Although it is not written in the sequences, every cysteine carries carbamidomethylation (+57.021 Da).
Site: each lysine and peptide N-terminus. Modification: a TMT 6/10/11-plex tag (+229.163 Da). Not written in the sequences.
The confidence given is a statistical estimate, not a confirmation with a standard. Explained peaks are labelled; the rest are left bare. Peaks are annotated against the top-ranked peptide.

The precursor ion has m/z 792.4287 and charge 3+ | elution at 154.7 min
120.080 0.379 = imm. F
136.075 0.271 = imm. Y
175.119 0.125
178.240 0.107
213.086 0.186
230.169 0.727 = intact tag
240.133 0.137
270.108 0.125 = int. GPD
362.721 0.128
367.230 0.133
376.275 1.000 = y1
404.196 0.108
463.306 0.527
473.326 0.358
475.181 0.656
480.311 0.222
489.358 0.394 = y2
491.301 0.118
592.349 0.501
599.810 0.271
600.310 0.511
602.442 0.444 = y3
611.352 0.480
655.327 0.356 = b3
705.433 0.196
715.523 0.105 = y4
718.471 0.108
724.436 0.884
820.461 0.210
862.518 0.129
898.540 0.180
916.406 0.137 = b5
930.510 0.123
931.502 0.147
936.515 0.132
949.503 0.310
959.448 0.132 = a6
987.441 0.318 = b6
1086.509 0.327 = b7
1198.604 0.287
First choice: FYN[Deamidated]TCAVFGPDGTLLIK
Conf.: high, 98%
Other possibilities: none found
Mods: deamidation on N3 | Molecular formula: C105[13C]8H173N21[15N]2O30S | Calculated monoisotopic mass: 2374.2649 Da | Precursor error: -0.2 ppm | Share of listed intensity explained: 39% | Bond coverage: 8 of 16 | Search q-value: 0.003 | Neutral mass: 2374.264 Da | Order taken from the database: F1-N3, T4-C5, F8-T13

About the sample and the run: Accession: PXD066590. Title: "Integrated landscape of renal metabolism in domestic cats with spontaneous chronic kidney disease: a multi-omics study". The sample is from Felis catus. The sample: material: kidney cortex. The digest was prepared with trypsin. Data were collected on Orbitrap Fusion Lumos.